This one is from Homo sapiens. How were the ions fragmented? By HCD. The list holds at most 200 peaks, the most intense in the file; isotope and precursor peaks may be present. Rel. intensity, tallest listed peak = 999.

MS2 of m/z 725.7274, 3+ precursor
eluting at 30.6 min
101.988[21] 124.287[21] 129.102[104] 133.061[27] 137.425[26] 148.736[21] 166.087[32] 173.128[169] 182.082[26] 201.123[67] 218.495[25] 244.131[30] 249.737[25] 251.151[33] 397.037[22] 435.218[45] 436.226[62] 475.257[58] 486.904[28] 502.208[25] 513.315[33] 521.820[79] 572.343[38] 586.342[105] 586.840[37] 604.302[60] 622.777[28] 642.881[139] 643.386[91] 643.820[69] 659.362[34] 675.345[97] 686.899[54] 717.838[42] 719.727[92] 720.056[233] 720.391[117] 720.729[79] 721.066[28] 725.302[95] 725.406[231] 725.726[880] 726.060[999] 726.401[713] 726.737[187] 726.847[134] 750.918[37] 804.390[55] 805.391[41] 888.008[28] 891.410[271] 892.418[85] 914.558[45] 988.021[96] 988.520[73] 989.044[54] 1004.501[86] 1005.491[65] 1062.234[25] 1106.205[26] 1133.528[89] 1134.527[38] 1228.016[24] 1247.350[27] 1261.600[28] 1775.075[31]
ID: SITVRTKKQELSEAEQATR
Reliability: confident
Alternatives: -
Modifications: none
Precursor mass error: -2.4 ppm
Protein match: Complement C3 (C3, P01024)
Protein positions: 421-439
Organism: Homo sapiens
Order taken from the database: S1-I2, T3-K8, Q16-R19
Fragment annotation: 726.060 p³⁺+i, 725.726 p³⁺, 726.401 p³⁺+2i, 891.410 y8, 720.056 p-NH3³⁺, 726.737 p³⁺+3i, 173.128 a2, 642.881 b11²⁺, 720.391 p-NH3³⁺+i, 586.342 b10²⁺, 675.345 y6, 988.021 y17²⁺, 719.727 p-H2O³⁺, 643.386 b11²⁺+i, 1133.528 y10, 1004.501 y9, 892.418 y8+i, 720.729 p-NH3³⁺+2i, 521.820 b9²⁺, 988.520 y17²⁺+i, 201.123 b2, 604.302 y5, 475.257 y4, 804.390 y7, 914.558 b8, 805.391 y7+i, 1134.527 y10+i, 586.840 b10²⁺+i, 750.918 b13²⁺, 513.315 b9-NH3²⁺, 721.066 p-NH3³⁺+3i, 1261.600 y11, 622.777 y11-NH3²⁺